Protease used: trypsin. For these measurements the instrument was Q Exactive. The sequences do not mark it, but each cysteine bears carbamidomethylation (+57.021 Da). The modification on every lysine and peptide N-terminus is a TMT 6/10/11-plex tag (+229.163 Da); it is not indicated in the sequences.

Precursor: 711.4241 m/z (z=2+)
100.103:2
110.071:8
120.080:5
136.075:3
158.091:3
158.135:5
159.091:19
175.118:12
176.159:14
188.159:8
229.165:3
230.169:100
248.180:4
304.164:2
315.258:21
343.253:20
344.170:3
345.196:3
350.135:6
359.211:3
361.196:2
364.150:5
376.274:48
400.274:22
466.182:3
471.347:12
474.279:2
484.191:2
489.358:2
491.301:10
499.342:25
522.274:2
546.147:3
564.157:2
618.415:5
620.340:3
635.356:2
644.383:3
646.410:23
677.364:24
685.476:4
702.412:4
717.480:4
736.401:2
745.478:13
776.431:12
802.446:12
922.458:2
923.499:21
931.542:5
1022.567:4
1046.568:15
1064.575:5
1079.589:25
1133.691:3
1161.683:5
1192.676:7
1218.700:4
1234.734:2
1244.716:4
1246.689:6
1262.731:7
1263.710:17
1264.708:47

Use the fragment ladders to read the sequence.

The 2+ precursor ion, m/z 711.4241, has neutral mass 1420.834 Da.

y ions in order from the C-terminus, measured from water plus a proton (19.018):
y1 376.274: +357.256 = K(+229.16)
y2 491.301: +115.027 = D
y3 620.340: +129.039 = E
y4 677.364: +57.024 = G
y5 776.431: +99.067 = V
y6 923.499: +147.068 = F
y7 1022.567: +99.068 = V
y8 1079.589: +57.022 = G
Final y -> MH+: 342.25 = L/I with the terminal +229.16

The b series goes from the N-terminus, and its starting value is a proton (1.007):
b1 343.253: +342.246 = L/I with the terminal +229.16
b2 400.274: +57.021 = G
b3 499.342: +99.068 = V
b4 646.410: +147.068 = F
b5 745.478: +99.068 = V
b(n) 931.542: +186.064 = a gap that could be W, or A + D, or E + G
b(n) 1046.568: +115.026 = D
From the final b ion to the whole peptide (MH+ minus water): 357.26 = K(+229.16)

The matched peptide reads IGVFVGEDK and has a calculated mass of 1420.833 Da. Telling L from I takes more than these masses.

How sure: 99%
Peak assignments: 376.27 y1+, 491.30 y2+, 620.34 y3+, 677.36 y4+, 776.43 y5+, 923.50 y6+, 1022.57 y7+, 1079.59 y8+, 343.25 b1+, 400.27 b2+, 499.34 b3+, 646.41 b4+, 745.48 b5+, 931.54 b7+, 1046.57 b8+, 474.28 y2-NH3+, 315.26 a1+, 471.35 a3+, 618.42 a4+, 717.48 a5+, 702.41 prec-H2O++, 304.16 internal-GVF, 120.08 immonium F, 230.17 intact tag